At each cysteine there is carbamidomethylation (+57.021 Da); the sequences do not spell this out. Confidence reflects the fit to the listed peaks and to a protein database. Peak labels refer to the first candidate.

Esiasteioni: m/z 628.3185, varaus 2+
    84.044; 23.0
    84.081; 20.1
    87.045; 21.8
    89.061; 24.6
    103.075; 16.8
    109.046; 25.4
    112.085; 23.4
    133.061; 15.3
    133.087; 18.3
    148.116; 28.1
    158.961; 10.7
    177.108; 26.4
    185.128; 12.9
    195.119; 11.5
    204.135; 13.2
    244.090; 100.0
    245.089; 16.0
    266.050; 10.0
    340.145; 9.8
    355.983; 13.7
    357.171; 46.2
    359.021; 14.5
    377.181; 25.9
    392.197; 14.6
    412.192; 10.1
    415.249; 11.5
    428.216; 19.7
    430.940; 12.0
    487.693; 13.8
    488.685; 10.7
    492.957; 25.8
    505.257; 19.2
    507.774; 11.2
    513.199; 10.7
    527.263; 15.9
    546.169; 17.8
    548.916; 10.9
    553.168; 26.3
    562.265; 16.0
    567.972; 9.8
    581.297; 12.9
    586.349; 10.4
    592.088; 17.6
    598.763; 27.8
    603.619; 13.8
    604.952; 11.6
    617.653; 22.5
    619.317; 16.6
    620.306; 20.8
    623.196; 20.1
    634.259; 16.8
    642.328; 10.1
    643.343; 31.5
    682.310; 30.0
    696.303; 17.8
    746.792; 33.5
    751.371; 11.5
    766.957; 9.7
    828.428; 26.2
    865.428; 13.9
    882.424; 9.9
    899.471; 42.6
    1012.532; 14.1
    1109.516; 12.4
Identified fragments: 84.044 -> imm Q-NH3 | 84.081 -> imm K-NH3 | 244.090 -> b2+ | 340.145 -> b3-NH3+ | 357.171 -> b3+ | 392.197 -> y3+ | 428.216 -> b4+ | 619.317 -> parent-H2O++ | 642.328 -> y5+ | 751.371 -> b7+ | 828.428 -> y7+ | 899.471 -> y8+ | 1109.516 -> b10+
Likeliest peptide: DQLASVHINMK
Conf.: 90%
Calculated monoisotopic mass: 1254.6391 Da; Mass error: -13.2 ppm; Explained intensity: 29%; Bond coverage: 7 of 10; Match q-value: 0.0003; Neutral mass: 1254.622 Da; Residues the ladder does not order: D1-Q2, S5-V6, N9-M10

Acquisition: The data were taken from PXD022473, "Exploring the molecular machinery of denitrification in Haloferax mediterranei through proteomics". Material from Haloferax mediterranei ATCC 33500 was analysed. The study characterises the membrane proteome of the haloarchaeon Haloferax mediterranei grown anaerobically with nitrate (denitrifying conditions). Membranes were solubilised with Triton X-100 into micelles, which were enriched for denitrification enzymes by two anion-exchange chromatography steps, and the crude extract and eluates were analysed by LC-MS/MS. Experimental condition: strain: R-4 (ATCC 33500); material: membrane fraction (detergent micelles); genotype: wild type; treatment: anaerobic with 50 mM nitrate (denitrifying); time: 6 days anaerobic incubation; medium: 20% salt water with 0.5% yeast extract; extract: Triton X-100 solubilised membrane proteins; method: reversed-phase peptide LC, positive ESI QTOF, Auto MS/MS. Protein cleavage by trypsin. Fragmented by CID.